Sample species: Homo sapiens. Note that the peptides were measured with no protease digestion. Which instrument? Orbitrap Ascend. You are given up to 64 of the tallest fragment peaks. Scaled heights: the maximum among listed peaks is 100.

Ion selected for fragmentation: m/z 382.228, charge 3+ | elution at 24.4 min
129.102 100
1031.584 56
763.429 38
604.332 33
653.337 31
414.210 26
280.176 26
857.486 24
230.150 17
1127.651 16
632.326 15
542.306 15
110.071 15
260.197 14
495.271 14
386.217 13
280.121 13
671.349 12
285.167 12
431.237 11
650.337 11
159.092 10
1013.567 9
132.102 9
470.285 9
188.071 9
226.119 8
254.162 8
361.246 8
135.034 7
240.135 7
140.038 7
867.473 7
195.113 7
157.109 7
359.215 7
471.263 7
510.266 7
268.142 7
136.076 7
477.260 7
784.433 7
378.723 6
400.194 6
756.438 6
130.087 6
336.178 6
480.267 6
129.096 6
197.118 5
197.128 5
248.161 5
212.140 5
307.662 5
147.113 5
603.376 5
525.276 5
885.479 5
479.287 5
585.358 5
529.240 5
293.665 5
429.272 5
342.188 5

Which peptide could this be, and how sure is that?
RQEKEITKL
Probability: 99%
Other candidates: none close

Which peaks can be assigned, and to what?
132.102 [y1] | 260.197 [y2] | 361.246 [y3] | 603.376 [y5] | 285.167 [b2] | 414.210 [b3] | 542.306 [b4] | 671.349 [b5] | 336.178 [b5^2] | 784.433 [b6] | 885.479 [b7] | 1013.567 [b8] | 585.358 [y5-18] | 268.142 [b2-17] | 525.276 [b4-17] | 653.337 [b5-18] | 867.473 [b7-18] | 386.217 [a3] | 756.438 [a6] | 857.486 [a7]